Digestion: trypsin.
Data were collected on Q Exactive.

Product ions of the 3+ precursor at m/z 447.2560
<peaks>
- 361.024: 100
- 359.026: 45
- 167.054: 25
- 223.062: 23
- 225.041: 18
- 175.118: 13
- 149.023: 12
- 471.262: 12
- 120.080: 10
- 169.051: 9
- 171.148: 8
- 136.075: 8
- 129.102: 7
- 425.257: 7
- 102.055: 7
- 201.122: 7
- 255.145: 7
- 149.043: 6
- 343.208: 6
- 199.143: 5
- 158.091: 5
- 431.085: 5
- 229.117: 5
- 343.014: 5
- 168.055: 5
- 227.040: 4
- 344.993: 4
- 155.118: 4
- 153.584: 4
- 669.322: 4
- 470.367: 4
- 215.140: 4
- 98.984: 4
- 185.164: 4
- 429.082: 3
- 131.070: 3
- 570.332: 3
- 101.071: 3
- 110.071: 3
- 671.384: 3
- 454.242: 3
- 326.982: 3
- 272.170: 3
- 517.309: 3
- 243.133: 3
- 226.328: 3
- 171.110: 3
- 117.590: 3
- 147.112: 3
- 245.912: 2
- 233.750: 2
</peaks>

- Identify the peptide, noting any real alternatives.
  VVLDIETVQAPR
Posterior probability: 99%
Next best: none found

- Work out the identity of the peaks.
  175.118: y1+, 471.262: y4+, 171.148: a2+, 102.055: imm(E), 255.145: y2-NH3+, 343.208: y3+, 199.143: b2+, 158.091: y1-NH3+, 570.332: y5+, 101.071: imm(Q), 671.384: y6+, 454.242: y4-NH3+, 272.170: y2+

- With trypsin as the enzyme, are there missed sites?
  There are none.

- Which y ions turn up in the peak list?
  y1, y2, y3, y4, y5 and y6.

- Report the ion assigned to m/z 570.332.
  The annotation at m/z 570.332 is y5+, which stands for the last 5 residues (VQAPR), charge 1+.

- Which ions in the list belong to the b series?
  b2.